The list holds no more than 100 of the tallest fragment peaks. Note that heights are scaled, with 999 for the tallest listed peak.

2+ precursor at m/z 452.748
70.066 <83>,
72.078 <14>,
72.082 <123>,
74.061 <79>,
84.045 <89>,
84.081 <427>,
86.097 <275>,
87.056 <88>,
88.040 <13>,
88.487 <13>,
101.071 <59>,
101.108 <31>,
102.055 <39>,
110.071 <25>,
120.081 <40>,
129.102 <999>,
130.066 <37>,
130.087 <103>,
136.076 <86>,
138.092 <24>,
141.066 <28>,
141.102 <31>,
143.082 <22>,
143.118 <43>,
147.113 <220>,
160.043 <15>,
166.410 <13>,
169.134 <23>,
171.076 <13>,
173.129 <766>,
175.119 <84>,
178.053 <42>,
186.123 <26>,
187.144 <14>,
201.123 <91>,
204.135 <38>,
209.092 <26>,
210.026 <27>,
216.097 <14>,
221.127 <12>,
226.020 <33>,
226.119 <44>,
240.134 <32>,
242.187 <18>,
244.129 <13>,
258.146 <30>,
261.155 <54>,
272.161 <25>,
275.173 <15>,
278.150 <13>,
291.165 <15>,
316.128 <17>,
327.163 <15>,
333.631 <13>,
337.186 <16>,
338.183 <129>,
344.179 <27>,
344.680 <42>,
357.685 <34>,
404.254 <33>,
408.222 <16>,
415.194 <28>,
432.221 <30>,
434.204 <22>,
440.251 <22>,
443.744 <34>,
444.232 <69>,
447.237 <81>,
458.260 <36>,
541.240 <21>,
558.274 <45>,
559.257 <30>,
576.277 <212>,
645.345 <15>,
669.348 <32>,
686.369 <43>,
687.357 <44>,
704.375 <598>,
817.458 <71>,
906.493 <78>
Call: SLKEWNK, probability 99%
Molecular formula: C41H65N11O12
Theoretical neutral mass: 903.4814 Da
Backbone bonds with an ion: 6 of 6
Species: Flavobacterium johnsoniae
Identified fragments:
mz,ion
147.113,y1 +K
261.155,y2 +N
447.237,y3 +W
576.277,y4 +E
704.375,y5 +K
817.458,y6 +L
201.123,b2 +SL
458.260,b4 +KE
129.102,y1-H2O
130.087,y1-NH3
244.129,y2-NH3
559.257,y4-NH3
686.369,y5-H2O
344.179,y5-NH3^2
440.251,b4-H2O
173.129,a2
443.744,p-H2O^2
444.232,p-NH3^2
240.134,internal KE-H2O
242.187,internal LK
258.146,internal KE
316.128,internal EW
84.045,immonium E-H2O
84.081,immonium K-NH3
86.097,immonium L/I
87.056,immonium N
101.108,immonium K
102.055,immonium E

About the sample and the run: The biological source of the sample is Flavobacterium johnsoniae. Experimental condition: strain: CJ1827 (streptomycin-resistant derivative of ATCC 17061); material: cell lysate; medium: Casitone Yeast Extract (CYE); extract: anti-GFP co-immunoprecipitation after DSSO cross-linking. The proteins had been digested by trypsin. These spectra were measured on Q Exactive Plus. These are deconvoluted peaks, so an ion of higher charge, the precursor included, can appear at its 1+ m/z.